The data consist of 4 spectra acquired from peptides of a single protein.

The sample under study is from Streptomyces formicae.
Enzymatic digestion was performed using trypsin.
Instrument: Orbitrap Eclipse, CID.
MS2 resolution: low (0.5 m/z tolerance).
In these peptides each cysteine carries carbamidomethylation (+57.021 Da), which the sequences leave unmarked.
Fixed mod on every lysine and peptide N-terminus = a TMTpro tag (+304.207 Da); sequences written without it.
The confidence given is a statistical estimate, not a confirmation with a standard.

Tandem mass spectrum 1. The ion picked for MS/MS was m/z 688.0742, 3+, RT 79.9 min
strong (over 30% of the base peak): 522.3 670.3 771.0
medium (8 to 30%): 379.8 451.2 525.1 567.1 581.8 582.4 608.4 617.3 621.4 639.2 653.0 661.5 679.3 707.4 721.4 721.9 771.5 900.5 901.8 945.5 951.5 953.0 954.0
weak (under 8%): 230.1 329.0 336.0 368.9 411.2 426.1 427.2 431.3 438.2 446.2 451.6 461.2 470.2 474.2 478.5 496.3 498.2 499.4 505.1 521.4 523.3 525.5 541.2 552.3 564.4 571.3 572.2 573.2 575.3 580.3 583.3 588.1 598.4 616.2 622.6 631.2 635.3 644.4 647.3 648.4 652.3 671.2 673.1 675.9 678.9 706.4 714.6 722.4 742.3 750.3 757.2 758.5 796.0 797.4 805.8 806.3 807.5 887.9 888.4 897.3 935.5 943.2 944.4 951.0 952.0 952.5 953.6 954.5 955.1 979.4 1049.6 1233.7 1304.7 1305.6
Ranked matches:
- FQAVANNLAAHVAK (confidence 99%)
Peak assignments: 522.3 [y2], 771.0 [b12++], 721.4 [b11++], 653.0 [b10++], 621.4 [y3 or y9++], 581.8 [b8++], 451.2 [y1], 617.3 [b9++], 379.8 [y4++], 525.1 [b7++], 900.5 [y6], 608.4 [b9-H2O++], 1304.7 [b10], 758.5 [y4], 523.3 [y2 M+1], 580.3 [b2], 552.3 [a2], 1049.6 [b7], 564.4 [y8++], 1305.6 [b10 M+1], 706.4 [y11++], 750.3 [b4], 1233.7 [b9], 935.5 [b6]

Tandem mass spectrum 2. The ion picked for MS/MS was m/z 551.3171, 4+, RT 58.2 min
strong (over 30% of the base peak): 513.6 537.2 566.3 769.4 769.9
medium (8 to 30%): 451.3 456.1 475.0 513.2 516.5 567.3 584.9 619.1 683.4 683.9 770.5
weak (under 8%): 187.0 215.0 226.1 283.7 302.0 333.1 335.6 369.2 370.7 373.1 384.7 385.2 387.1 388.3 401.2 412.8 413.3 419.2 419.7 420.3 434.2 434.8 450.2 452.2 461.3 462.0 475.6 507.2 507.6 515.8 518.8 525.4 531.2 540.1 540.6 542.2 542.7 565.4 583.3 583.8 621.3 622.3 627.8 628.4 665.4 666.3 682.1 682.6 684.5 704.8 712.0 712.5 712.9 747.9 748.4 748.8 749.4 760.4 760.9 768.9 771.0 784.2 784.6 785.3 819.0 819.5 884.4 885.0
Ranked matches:
- KALDEAEGDVDK (confidence 99%)
Peak assignments: 566.3 [y2], 769.4 [b9++], 619.1 [b6++], 451.3 [y1], 567.3 [y2 M+1], 683.4 [b7++], 475.0 [y6-H2O++], 712.0 [b8++], 452.2 [y1 M+1], 665.4 [y3]

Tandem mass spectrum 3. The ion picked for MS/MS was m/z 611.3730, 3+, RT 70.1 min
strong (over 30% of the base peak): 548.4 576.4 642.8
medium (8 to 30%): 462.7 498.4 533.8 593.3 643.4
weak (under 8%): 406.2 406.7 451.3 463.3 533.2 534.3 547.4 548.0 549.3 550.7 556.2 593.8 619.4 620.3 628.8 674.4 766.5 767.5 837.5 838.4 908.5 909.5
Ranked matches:
- GIAQHIAAFAPK (confidence 99%)
Peak assignments: 642.8 [b10++], 548.4 [y2], 533.8 [b8++], 498.4 [b7++], 462.7 [b6++], 406.2 [b5++], 908.5 [y6], 619.4 [y3], 766.5 [y4], 549.3 [y2 M+1], 837.5 [y5], 451.3 [y1], 909.5 [y6 M+1], 674.4 [b4], 838.4 [y5 M+1], 620.3 [y3 M+1], 767.5 [y4 M+1]

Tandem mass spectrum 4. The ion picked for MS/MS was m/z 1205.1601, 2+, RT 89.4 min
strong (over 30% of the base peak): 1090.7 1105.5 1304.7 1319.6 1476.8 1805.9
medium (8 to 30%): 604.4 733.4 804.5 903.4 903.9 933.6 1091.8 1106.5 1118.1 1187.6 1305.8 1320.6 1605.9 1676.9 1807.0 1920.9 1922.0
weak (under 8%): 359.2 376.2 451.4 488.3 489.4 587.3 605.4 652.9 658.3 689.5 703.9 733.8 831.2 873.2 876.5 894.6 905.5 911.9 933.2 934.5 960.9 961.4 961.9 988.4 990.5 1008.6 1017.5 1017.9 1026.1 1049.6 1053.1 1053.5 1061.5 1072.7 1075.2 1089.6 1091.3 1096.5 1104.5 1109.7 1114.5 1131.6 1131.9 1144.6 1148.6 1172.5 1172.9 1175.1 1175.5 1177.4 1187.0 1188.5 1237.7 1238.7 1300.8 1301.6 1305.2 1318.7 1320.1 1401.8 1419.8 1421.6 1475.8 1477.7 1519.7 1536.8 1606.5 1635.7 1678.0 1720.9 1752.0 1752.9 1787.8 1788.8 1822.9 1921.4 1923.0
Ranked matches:
- ALDEAEGDVDKAVEALR (confidence 99%)
Peak assignments: 1090.7 [y7], 1319.6 [b10], 1304.7 [y9], 1105.5 [b8], 1805.9 [y14], 1476.8 [y11], 604.4 [b3], 933.6 [b6], 1676.9 [y13], 1187.6 [b9-NH3 or y8-H2O], 1807.0 [y14 M+1], 903.9 [y14++], 1605.9 [y12], 1920.9 [y15], 1118.1 [b16++], 1106.5 [b8 M+1], 733.4 [b4], 804.5 [b5], 1477.7 [y11 M+1], 1787.8 [y14-H2O], 934.5 [b6 M+1], 488.3 [y4], 489.4 [b2], 658.3 [y6], 1301.6 [b10-H2O], 1419.8 [y10], 376.2 [b1], 1072.7 [y7-H2O], 905.5 [a6], 990.5 [b7], 587.3 [y5], 1678.0 [y13 M+1], 960.9 [y15++], 1752.9 [b11 M+1], 605.4 [b3 M+1], 1822.9 [b12], 1788.8 [y14-H2O M+1], 359.2 [y3], 1752.0 [b11], 1401.8 [y10-H2O], 652.9 [y9++]

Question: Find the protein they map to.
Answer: Elongation factor Ts (tsf, A0A291QGI1).

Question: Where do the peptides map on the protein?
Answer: KALDEAEGDVDK (25-36), ALDEAEGDVDKAVEALR (26-42), FQAVANNLAAHVAK (91-104), GIAQHIAAFAPK (183-194).

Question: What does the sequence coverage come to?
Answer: Sequence coverage: 44/278 residues, 16%.